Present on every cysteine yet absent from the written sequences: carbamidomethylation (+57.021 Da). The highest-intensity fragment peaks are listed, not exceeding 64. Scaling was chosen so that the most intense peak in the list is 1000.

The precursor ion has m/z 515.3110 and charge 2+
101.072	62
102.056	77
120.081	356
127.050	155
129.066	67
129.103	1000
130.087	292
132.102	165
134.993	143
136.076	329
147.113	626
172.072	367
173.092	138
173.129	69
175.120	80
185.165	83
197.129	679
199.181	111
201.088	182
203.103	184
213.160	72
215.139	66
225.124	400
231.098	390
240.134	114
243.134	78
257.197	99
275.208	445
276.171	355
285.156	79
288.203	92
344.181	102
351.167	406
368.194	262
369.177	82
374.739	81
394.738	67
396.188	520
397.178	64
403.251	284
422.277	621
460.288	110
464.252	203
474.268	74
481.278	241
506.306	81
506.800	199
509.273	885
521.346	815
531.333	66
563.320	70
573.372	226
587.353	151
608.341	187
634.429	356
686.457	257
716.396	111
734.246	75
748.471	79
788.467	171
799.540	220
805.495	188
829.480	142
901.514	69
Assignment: (pyro)-QLGNIVFKK
ID confidence: almost certain
Molecular formula: C49H80N12O12; Theoretical neutral mass: 1028.6019 Da; Intensity explained: 68%; Bonds covered: 7 of 8; Neutral mass: 1028.607 Da; Order not shown by the fragments: Q1-L2
Peak labels:
129.103  y(1)-H2O
509.273  b(5)
521.346  y(4)
197.129  a(2)
147.113  y(1)
422.277  y(3)
396.188  b(4)
275.208  y(2)
225.124  b(2)
172.072  int. GN
634.429  y(5)
120.081  imm(F)
276.171  int. FK
130.087  y(1)-NH3
403.251  y(7)²⁺
368.194  a(4)
481.278  a(5)
506.800  precursor-NH3²⁺
805.495  y(7)
608.341  b(6)
788.467  y(7)-NH3
257.197  y(2)-H2O
185.165  int. IV-CO
506.306  precursor-H2O²⁺
374.739  y(6)²⁺
748.471  y(6)
285.156  int. LGN
474.268  int. NIVF
213.160  int. IV
394.738  y(7)-NH3²⁺
101.072  imm(Q)

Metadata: The sample under study is from Homo sapiens. The sample: strain: HUVEC; material: endothelial cell lysate immunoprecipitate; treatment: untreated; time: 0 min; method: nanoLC-MS/MS Q Exactive, label-free DDA. Fragmentation technique: HCD.